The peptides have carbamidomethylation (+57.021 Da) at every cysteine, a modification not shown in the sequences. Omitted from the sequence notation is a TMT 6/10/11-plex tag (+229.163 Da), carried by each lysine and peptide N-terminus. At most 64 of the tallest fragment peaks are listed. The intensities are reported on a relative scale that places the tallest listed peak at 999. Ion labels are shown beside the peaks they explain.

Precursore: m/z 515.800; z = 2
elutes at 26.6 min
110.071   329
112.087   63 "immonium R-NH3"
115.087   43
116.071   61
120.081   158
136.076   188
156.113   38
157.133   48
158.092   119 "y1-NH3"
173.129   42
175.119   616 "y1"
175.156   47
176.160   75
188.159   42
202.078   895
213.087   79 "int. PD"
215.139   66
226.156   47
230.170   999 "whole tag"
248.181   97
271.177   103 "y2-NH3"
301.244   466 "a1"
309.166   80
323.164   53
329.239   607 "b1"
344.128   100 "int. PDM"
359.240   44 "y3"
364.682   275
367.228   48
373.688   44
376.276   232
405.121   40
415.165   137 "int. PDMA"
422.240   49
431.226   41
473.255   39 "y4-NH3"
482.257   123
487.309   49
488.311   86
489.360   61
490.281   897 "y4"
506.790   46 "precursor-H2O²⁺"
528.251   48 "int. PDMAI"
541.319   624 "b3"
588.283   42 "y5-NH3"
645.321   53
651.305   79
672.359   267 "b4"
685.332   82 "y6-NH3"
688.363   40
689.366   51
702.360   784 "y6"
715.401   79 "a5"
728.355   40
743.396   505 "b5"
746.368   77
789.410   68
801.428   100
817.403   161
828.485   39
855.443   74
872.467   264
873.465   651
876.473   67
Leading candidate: VPDMAIR
Estimated confidence: 95%
Modifications: only the fixed ones
Elemental formula: C42[13C]4H80N11[15N]O12S
Monoisotopic mass: 1029.5844 Da
Bond coverage: 5 of 6
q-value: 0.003
Precursor neutral mass: 1029.585 Da
Residues the ladder does not order: P2-D3

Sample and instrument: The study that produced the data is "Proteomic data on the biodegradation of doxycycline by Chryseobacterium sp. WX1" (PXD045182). The origin of the sample is Chryseobacterium sp. P567. A doxycycline-degrading bacterium, Chryseobacterium sp. WX1, was studied to understand the molecular basis of doxycycline degradation. Cells were grown in triplicate in degradation medium with or without doxycycline (50 mg/L) for 24 h, and proteomes were compared by TMT-labelled quantitative proteomics, with the pooled TMT sample fractionated into 14 runs. Conditions of this sample: strain: WX1; material: cells; time: 24 h; medium: doxycycline degradation medium. Digestion enzyme: trypsin. Recorded with HCD fragmentation (instrument: Orbitrap Exploris 480).